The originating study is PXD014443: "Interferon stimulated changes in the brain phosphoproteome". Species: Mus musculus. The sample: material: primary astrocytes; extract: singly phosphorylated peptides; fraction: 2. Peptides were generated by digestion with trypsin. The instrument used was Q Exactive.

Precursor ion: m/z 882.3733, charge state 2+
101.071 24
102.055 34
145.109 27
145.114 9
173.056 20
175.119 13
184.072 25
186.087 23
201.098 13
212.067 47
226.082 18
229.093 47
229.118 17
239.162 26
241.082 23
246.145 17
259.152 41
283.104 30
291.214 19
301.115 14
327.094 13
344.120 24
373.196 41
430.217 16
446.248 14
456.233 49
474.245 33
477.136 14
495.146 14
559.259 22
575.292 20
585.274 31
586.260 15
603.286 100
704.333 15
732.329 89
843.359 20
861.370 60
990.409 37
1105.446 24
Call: (+144.10)-NNTEEEEDGQNNNL
ID confidence: high, 99%
Modified residues: an iTRAQ 4-plex tag on the N-terminus; Chemical formula: C65[13C]3H106N21[15N]O33; Explained intensity: 72%; Backbone bonds with an ion: 9 of 13; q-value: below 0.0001; Source protein: Serine/threonine-protein kinase 32A (Stk32a, Q8BGW6); Location: 385-398; Organism: Mus musculus; Measured neutral mass: 1762.732 Da; Order not shown by the fragments: G9-N12, N13-L14
Assignments:
| m/z | ion |
|---|---|
| 101.071 | Imm-Q |
| 102.055 | Imm-E |
| 145.109 | intact tag |
| 173.056 | internal DG |
| 186.087 | internal GQ |
| 201.098 | internal NN-28 |
| 229.093 | internal NN |
| 229.118 | y2-17 |
| 246.145 | y2 |
| 259.152 | b1 |
| 301.115 | internal DGQ |
| 373.196 | b2 |
| 446.248 | a3 |
| 456.233 | b3-18 |
| 474.245 | b3 |
| 575.292 | a4 |
| 585.274 | b4-18 |
| 586.260 | b4-17 |
| 603.286 | b4 |
| 704.333 | a5 |
| 732.329 | b5 |
| 843.359 | b6-18 |
| 861.370 | b6 |
| 990.409 | b7 |
| 1105.446 | b8 |